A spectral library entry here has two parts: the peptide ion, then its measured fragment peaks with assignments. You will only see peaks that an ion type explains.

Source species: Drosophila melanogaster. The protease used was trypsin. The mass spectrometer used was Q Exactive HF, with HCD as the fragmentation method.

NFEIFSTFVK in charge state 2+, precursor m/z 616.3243
[86.097, 55][imm L/I] [102.056, 7][imm E] [120.081, 79][imm F] [129.102, 8][y_1-18] [130.086, 9][y_1-17]
[147.113, 15][y_1] [217.098, 17][internal-FS-18] [234.124, 100][a_2] [235.106, 10][internal-FS] [245.092, 14][b_2-17]
[246.181, 8][y_2] [249.124, 10][internal-TF] [262.119, 49][b_2] [374.134, 10][b_3-17] [391.159, 39][b_3]
[393.251, 13][y_3] [483.224, 8][internal-FSTF] [494.301, 13][y_4] [581.327, 29][y_5] [728.397, 63][y_6]
[841.484, 52][y_7] [952.512, 15][y_8-18] [970.525, 60][y_8]
P(correct): 0.99